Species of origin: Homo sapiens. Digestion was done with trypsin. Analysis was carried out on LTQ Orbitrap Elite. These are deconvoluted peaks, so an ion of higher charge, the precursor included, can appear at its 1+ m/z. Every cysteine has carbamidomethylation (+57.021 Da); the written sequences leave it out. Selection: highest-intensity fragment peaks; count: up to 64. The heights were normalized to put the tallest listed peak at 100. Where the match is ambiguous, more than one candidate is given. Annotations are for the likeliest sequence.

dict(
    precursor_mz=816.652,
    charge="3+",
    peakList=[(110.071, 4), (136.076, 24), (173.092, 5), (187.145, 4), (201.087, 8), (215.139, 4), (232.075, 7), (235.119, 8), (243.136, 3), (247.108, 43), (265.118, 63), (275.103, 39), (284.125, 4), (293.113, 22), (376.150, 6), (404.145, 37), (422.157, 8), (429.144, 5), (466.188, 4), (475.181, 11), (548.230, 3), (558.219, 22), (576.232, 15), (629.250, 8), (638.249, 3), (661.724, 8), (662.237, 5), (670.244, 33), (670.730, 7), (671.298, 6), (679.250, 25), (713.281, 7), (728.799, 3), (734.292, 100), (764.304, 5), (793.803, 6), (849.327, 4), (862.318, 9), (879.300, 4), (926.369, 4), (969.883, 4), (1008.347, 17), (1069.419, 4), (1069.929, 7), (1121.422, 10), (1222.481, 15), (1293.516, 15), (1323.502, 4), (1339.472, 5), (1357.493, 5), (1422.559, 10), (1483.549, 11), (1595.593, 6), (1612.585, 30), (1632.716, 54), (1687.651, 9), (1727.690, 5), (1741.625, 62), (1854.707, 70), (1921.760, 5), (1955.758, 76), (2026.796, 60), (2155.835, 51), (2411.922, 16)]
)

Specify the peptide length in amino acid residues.
It contains 20 residues.

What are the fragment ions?
y3 +CYS	429.144
y6 +PHA	734.292
y7 +D	849.327
y11	1323.502
y12 +C	1483.549
y13 +E	1612.585
y14 +E	1741.625
y15 +L	1854.707
y16 +T	1955.758
y17 +A	2026.796
y18 +E	2155.835
b2 +EY	293.113
b3 +E	422.157
y14-H2O++	862.318
y18-H2O++	1069.419
b2-H2O	275.103
b3-H2O	404.145
b4-H2O	475.181
b5-H2O	576.232
a2	265.118
int. AT	173.092
int. TL-CO	187.145
int. EA	201.087
int. TL	215.139
int. CA	232.075
int. PH	235.119
int. LE	243.136
int. PHAC	466.188
int. PHACY	629.250
imm(H)	110.071
imm(Y)	136.076
y18-H2O++ isotope	1069.929

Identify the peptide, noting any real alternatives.
EYEATLEECCAKDDPHACYS
P(correct): 0.99
Alternative assignments: none